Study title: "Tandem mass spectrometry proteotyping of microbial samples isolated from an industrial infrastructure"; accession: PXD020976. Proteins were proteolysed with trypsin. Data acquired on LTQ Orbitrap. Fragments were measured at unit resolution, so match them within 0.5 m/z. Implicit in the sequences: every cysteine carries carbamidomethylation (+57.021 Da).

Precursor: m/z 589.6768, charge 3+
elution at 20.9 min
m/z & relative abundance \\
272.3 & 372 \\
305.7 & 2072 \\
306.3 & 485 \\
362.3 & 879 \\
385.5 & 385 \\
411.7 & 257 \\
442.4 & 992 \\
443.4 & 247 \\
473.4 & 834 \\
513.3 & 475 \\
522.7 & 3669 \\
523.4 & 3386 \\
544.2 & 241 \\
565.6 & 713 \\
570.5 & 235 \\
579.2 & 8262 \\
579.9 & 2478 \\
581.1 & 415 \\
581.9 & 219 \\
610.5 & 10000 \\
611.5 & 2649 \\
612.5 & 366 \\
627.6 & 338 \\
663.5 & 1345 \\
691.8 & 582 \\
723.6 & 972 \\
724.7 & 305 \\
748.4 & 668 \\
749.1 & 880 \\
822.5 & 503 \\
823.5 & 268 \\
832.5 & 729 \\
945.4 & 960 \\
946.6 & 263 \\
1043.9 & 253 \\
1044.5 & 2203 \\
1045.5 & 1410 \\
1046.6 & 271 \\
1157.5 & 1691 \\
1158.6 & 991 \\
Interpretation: AAFKDADIIVIPAGIPR (0.99)
Modifications: none; Monoisotopic mass: 1766.0091 Da; Matched intensity: 80%; Protein match: Malate dehydrogenase (LEL_09124, A0A162MWY1); Position in protein: 66-82; Observed mass: 1766.009 Da; Stretches of unproven order: A1-I8, P16-R17
Interpreted peaks:
* 610.5 = y6
* 579.2 = b11(2+)
* 522.7 = b10(2+)
* 611.5 = y6+i
* 1044.5 = b10
* 305.7 = y6(2+)
* 1157.5 = b11
* 1045.5 = b10+i
* 663.5 = b13(2+)
* 442.4 = y4
* 1158.6 = b11+i
* 723.6 = y7
* 945.4 = b9
* 362.3 = y7(2+)
* 473.4 = b9(2+)
* 832.5 = b8
* 748.4 = b15(2+)
* 691.8 = b14(2+)
* 822.5 = y8
* 513.3 = y5
* 724.7 = y7+i
* 823.5 = y8+i
* 946.6 = b9+i
* 411.7 = y8(2+)
* 443.4 = y4+i
* 570.5 = b11-H2O(2+)